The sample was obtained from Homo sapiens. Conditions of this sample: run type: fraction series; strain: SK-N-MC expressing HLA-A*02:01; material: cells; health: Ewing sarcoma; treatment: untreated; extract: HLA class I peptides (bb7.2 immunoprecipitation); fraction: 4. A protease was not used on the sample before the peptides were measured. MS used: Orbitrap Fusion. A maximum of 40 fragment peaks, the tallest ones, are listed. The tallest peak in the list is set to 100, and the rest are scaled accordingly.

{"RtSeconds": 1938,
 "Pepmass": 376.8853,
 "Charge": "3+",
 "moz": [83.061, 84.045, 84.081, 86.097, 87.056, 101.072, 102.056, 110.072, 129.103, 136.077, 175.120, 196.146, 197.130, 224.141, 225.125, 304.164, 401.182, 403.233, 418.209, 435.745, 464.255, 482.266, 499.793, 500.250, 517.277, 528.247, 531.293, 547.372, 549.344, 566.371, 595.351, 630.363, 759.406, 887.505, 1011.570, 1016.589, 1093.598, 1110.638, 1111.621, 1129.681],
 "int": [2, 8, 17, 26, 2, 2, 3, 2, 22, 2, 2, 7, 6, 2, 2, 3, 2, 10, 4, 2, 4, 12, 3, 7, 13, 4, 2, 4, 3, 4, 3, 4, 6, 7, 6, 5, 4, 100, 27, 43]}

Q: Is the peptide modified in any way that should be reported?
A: No modification to report.

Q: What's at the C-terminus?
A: It is valine (V).

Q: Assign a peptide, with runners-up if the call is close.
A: QLKELNERV [firm]

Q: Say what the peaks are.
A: imm. E-H2O (84.045), imm. K-NH3 (84.081), imm. L/I (86.097), imm. N (87.056), a1 (101.072), imm. E (102.056), b2-H2O (224.141), b2-NH3 (225.125), y3 (403.233), y7-NH3++ (435.745), b4-NH3 (482.266), y4-NH3 (500.250), y4 (517.277), b5-NH3 (595.351), y5 (630.363), y6 (759.406), y7 (887.505), b8 (1011.570)

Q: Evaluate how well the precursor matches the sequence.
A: The calculated m/z is 376.8839, so the error is +3.7 ppm.

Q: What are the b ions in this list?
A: b8.

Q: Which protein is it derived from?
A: Centromere protein F (CENPF, P49454), residues 2446 to 2454.

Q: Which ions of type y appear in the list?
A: y3, y4, y5, y6 and y7.